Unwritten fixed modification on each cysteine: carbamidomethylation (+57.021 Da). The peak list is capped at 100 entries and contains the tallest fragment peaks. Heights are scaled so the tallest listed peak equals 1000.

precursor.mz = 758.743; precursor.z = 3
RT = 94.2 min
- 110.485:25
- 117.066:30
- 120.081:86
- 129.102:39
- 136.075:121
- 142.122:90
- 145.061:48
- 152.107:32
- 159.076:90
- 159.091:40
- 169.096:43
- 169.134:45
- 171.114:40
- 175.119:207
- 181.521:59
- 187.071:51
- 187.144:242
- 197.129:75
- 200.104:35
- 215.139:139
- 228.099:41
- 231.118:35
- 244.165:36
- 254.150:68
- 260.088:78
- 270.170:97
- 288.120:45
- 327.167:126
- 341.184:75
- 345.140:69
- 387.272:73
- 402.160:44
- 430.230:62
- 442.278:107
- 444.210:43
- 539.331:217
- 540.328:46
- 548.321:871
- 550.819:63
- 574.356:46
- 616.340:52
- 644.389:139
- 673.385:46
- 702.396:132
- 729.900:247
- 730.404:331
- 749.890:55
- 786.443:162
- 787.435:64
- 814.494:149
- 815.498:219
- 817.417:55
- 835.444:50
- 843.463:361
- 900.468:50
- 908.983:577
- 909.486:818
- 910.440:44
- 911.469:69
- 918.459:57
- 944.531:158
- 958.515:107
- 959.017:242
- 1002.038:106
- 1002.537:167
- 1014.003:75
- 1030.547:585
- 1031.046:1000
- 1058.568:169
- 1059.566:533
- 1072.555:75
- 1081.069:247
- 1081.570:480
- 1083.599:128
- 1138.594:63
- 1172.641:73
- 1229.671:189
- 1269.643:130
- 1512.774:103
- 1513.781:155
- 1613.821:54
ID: ITGSVMNINIMPALRDPIYR
Confidence: 0.99
Modified residues: none; Elemental formula: C100H168N28O28S2; Matched intensity: 62%; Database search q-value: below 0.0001; Protein: Phosphatidylserine decarboxylase proenzyme, mitochondrial (TGME49_225550, S8F0R8); Location: 140-159; Residues whose order the peaks leave open: N9-I10, P12-D16, P17-Y19
Ion assignments: immonium Y 136.075, y1 175.119, a2 187.144, b2-H2O 197.129, b2 215.139, a3 244.165, b3-H2O 254.150, b4-H2O 341.184, y4 548.321, y9²⁺ 550.819, y10²⁺ 616.340, y12²⁺ 729.900, y12²⁺ isotope 730.404, y13²⁺ 786.443, y14²⁺ 843.463, y15-NH3²⁺ 900.468, y15²⁺ 908.983, y15²⁺ isotope 909.486, y16²⁺ 958.515, y16²⁺ isotope 959.017, y17²⁺ 1002.038, y17²⁺ isotope 1002.537, y18²⁺ 1030.547, y18²⁺ isotope 1031.046, y19-NH3²⁺ 1072.555, y19²⁺ 1081.069, y19²⁺ isotope 1081.570, y9-NH3 1083.599
Probable second peptide in the scan: TGEGIDEGIAWLVR, charge 2, m/z 758.39; its peaks: b2 159.076, b3 288.120, b4 345.140, y3 387.272, y5 644.389, y7 814.494, y9 1058.568

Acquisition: Origin (species): Toxoplasma gondii ME49. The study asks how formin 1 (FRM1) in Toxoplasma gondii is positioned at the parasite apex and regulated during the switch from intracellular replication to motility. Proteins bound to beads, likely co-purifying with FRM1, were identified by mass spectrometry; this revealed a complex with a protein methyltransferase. Bead-bound proteins boiled in reducing buffer, partly separated on 12% Bis-Tris gel, Coomassie-stained, excised, reduced, alkylated, trypsin-digested in gel; 2 h C18 nanoLC on Orbitrap Eclipse, data-dependent HCD MS2. Conditions of this sample: strain: ME49; extract: in-gel tryptic digest. The proteins underwent trypsin digestion. The mass spectrometer was Orbitrap Eclipse.